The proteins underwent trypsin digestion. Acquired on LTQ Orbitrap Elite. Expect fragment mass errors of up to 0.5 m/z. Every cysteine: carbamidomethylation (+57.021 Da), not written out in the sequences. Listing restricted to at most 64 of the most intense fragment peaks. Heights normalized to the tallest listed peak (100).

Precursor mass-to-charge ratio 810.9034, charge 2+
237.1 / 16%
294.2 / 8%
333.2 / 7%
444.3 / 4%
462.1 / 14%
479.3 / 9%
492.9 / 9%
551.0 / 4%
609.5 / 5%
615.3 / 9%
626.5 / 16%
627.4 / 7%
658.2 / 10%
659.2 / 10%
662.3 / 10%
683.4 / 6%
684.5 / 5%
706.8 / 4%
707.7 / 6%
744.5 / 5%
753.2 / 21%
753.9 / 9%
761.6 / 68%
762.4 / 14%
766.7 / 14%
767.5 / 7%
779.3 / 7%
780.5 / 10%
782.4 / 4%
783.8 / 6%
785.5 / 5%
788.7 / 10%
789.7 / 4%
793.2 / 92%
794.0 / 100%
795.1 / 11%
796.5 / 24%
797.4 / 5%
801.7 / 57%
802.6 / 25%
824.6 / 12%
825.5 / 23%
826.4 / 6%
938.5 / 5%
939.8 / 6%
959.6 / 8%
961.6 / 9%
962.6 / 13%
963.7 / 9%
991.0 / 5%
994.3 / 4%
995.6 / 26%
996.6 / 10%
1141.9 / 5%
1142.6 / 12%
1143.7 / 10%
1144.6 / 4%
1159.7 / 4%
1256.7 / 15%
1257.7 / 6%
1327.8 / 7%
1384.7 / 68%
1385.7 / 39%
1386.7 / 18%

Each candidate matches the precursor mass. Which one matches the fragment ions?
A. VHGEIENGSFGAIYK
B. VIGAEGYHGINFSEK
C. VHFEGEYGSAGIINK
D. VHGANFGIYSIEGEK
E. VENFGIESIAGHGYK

Select D (VHGANFGIYSIEGEK).

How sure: 99%
Fragment annotation: 333.2: y3+; 662.3: y6+; 825.5: y7+; 938.5: y8+; 995.6: y9+; 1142.6: y10+; 1256.7: y11+; 1384.7: y13+; 761.6: y14++; 237.1: b2+; 294.2: b3+; 479.3: b5+; 626.5: b6+; 683.4: b7+; 796.5: b8+; 959.6: b9+; 1159.7: b11+; 444.3: y4-H2O+; 609.5: b6-NH3+; 779.3: b8-NH3+; 462.1: y4+ or b5-NH3+; 801.7: parent-H2O++; 627.4: b6+ iso1; 797.4: b8+ iso1; 826.4: y7+ iso1; 996.6: y9+ iso1; 1143.7: y10+ iso1; 1257.7: y11+ iso1; 1385.7: y13+ iso1